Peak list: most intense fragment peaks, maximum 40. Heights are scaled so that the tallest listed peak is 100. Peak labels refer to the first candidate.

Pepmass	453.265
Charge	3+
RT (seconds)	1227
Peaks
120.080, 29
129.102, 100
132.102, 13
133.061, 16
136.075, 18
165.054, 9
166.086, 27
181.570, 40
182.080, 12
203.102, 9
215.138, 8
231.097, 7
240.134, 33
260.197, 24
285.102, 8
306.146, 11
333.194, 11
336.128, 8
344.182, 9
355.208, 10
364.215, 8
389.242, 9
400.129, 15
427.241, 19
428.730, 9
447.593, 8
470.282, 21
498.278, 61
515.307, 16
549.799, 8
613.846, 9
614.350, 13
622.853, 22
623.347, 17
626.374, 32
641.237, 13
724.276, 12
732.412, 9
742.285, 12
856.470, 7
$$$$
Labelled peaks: y1 = 132.10 | y2 = 260.20 | y3 = 389.24 | y6 = 732.41 | b4 = 427.24 | b5 = 498.28 | b6 = 626.37 | b7(2+) = 364.22 | b8 = 856.47 | b8(2+) = 428.73 | b10(2+) = 549.80 | b11(2+) = 613.85 | b7-18(2+) = 355.21 | a5 = 470.28 | prec-17(3+) = 447.59 | internal TEI = 344.18 | b11(2+) M+1 = 614.35
Top hit: ARQAAKTEIEKL (99%)
Modified residues: none
Formula: C58H104N18O19
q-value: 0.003
From protein: Proteasome subunit alpha type-3 (PSMA3, P25788)
Residues: 169-180
Observed mass: 1356.773 Da
Peptide ends: one end was not made by the enzyme

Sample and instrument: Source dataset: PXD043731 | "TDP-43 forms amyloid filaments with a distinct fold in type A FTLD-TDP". The sample derives from Homo sapiens. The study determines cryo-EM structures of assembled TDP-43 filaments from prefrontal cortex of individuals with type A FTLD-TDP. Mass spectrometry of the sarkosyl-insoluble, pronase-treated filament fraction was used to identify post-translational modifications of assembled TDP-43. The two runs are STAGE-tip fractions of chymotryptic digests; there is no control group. Cleavage enzyme: chymotrypsin. Mass spectrometer: Orbitrap Eclipse. Fragmentation method: HCD.